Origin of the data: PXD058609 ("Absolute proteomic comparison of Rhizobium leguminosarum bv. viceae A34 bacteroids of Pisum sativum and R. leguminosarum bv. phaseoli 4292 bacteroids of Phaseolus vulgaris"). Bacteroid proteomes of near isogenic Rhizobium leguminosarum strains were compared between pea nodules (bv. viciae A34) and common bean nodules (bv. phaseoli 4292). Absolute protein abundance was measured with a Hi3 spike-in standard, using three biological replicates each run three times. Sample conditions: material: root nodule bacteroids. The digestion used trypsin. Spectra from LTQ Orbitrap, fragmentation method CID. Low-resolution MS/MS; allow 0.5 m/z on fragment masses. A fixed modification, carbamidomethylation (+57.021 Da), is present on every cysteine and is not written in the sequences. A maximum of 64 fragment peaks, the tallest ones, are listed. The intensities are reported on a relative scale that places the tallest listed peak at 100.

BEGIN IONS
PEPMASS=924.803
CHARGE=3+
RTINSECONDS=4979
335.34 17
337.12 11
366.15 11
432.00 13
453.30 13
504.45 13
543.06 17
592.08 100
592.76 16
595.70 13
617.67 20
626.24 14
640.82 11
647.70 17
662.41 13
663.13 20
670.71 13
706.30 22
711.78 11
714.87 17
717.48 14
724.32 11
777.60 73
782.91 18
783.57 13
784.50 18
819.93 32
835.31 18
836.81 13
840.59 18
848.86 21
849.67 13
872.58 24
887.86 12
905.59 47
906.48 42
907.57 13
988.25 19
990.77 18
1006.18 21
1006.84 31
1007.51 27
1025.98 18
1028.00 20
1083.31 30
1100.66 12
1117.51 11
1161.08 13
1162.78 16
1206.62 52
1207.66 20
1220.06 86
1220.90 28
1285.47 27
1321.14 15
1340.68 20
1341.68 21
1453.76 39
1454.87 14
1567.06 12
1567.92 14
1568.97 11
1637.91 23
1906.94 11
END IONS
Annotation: 335.34 [y3 +MGK] | 706.30 [y7] | 777.60 [y8 +A] | 905.59 [y10 +GA] | 453.30 [y10 2+] | 1006.84 [y11 +T] | 1206.62 [y13 +AE] | 782.91 [y24 3+] | 592.08 [b11 2+] | 1340.68 [b13 +SA] | 1453.76 [b14 +I] | 1637.91 [b16 +IA] | 1220.06 [b25 2+] | 1285.47 [b26 2+ +M] | 1117.51 [y12-H2O] | 724.32 [b7-H2O] | 1906.94 [b19-H2O] | 1207.66 [y13 13C] | 1454.87 [b14 13C]
Sequence: (pyro)-QLSDSEVRANVSAIIAETGAAGAKDMGK
Certainty: 0.90
Modified residues: cyclisation to pyroglutamate on the N-terminus; Share of listed intensity explained: 45%; Protein: GatB/YqeY domain-containing protein (GFL91_21215, A0A8I2KKE1); Residues: 96-123; Taxon: Rhizobium leguminosarum